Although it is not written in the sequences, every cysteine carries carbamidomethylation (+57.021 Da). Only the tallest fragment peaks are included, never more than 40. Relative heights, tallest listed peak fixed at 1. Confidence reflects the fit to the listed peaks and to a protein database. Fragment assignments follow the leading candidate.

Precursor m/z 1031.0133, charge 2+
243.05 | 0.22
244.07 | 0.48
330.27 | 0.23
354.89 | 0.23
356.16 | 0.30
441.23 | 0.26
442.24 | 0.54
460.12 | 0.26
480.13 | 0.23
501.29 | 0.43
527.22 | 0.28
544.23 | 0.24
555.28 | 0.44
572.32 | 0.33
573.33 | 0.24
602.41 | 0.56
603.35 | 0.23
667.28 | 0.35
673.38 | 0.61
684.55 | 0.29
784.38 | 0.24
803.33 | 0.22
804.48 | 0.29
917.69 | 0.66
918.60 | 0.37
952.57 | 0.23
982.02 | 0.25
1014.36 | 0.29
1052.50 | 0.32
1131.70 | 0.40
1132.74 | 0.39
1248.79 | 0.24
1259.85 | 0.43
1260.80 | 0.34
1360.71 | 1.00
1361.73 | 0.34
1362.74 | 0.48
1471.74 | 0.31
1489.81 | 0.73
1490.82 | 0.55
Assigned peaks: 244.07 -> y2 | 356.16 -> y3-NH3 | 441.23 -> b5-H2O | 442.24 -> b5-NH3 | 501.29 -> y5 | 544.23 -> a6 | 555.28 -> b6-NH3 | 572.32 -> b6 | 602.41 -> y6 | 603.35 -> y6 iso1 | 673.38 -> y7 | 784.38 -> b8-H2O | 804.48 -> y8 | 917.69 -> y9 | 918.60 -> y9 iso1 | 1131.70 -> y11 | 1259.85 -> y12 | 1260.80 -> y12 iso1 | 1360.71 -> y13 | 1361.73 -> y13 iso1 | 1489.81 -> y14 | 1490.82 -> y14 iso1
Possible identities: {"TDAGNLETQTIIMATGAEPK": "99%"}
Modifications: none | Matched intensity: 66% | Backbone bonds with an ion: 10 of 19 | Precursor neutral mass: 2060.012 Da

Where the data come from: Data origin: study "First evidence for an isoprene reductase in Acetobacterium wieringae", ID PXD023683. Experimental condition: organism: enrichment culture (Acetobacterium wieringae and Comamonas sp.); material: cells; medium: H2/bicarbonate minimal medium; treatment: isoprene; time: 10 days. Peptides were produced with trypsin as the protease. The spectra come from Orbitrap Fusion Lumos, and fragmentation was by HCD. MS2 resolution: low (0.5 m/z tolerance).